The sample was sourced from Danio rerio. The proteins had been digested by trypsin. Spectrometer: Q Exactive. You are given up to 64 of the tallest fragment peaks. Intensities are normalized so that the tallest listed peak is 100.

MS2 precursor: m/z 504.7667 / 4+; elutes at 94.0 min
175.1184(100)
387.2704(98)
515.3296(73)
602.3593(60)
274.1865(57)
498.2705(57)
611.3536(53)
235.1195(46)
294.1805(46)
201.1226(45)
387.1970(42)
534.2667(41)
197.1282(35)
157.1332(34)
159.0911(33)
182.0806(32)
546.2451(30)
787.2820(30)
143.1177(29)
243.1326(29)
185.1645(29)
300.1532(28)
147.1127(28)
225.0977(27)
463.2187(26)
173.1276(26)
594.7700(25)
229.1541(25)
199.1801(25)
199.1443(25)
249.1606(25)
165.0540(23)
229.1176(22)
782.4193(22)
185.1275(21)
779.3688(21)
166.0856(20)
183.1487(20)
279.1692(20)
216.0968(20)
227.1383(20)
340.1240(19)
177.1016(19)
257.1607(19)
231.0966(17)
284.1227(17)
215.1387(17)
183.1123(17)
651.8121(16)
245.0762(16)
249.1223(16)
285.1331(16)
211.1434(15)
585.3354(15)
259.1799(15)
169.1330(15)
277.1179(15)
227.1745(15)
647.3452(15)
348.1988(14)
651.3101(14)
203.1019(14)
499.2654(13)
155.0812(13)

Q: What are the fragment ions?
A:
y1 +R 175.1184
y2 +V 274.1865
y3 +L 387.2704
y4 +Q 515.3296
y5 +S 602.3593
b2 +IP 211.1434
b3 +H 348.1988
b11²⁺ 651.3101
y2-NH3 257.1607
y5-NH3 585.3354
a2 183.1487
b11²⁺+i 651.8121

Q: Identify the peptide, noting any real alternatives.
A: IPHFGYKDEVDLSQLVR
Certainty: fairly confident

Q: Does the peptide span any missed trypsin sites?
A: It contains 1, located after K7.